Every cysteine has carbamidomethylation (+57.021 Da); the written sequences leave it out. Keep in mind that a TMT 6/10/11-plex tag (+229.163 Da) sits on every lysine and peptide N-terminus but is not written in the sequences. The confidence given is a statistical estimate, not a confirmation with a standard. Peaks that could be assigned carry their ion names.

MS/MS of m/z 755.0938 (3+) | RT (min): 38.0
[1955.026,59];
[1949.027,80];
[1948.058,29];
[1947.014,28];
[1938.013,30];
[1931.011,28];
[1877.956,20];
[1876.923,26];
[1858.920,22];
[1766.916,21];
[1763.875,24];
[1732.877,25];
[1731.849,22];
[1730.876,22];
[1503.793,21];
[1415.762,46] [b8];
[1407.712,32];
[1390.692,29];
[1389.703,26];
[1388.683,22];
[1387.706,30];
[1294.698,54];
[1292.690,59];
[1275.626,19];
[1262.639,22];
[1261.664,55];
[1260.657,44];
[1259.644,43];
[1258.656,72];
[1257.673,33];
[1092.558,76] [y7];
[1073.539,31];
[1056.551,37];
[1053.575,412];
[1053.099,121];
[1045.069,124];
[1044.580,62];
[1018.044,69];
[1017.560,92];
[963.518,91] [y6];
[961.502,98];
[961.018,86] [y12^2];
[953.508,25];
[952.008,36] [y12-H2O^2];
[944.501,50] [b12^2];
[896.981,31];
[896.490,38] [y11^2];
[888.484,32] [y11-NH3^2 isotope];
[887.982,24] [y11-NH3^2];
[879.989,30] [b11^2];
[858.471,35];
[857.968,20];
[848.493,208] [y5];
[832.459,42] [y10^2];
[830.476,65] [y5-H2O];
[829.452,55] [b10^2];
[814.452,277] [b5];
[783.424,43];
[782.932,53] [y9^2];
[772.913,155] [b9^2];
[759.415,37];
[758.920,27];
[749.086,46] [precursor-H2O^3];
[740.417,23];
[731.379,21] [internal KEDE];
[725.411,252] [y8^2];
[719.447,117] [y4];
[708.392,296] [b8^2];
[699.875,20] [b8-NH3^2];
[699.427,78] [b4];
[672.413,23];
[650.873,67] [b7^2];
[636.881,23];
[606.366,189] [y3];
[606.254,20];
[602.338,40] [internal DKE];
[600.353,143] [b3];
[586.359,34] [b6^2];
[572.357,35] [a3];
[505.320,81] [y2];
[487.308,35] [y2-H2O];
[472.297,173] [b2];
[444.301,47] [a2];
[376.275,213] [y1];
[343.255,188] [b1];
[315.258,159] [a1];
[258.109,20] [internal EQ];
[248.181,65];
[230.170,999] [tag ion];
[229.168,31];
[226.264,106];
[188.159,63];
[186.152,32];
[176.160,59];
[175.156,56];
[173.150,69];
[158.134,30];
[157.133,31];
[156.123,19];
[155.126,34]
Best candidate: IEQVDKEDEITEK (prob. 99%)
PTMs: only the fixed ones
Theoretical neutral mass: 2262.2563 Da
Precursor mass error: +1.4 ppm
Intensity explained: 61%
Bonds covered: 12 of 12
From protein: Nucleolar protein 58 (NOP58, Q9Y2X3)
Protein positions: 445-457
Taxon: Homo sapiens
Observed mass: 2262.260 Da
Order taken from the database: none

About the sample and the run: Species of origin: Homo sapiens. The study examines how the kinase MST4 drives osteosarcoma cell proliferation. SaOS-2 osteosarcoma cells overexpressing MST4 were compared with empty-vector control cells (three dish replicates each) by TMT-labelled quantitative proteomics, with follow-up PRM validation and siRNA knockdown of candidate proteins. The protein sample was treated with trypsin for digestion. Which instrument and fragmentation? Orbitrap Fusion and HCD.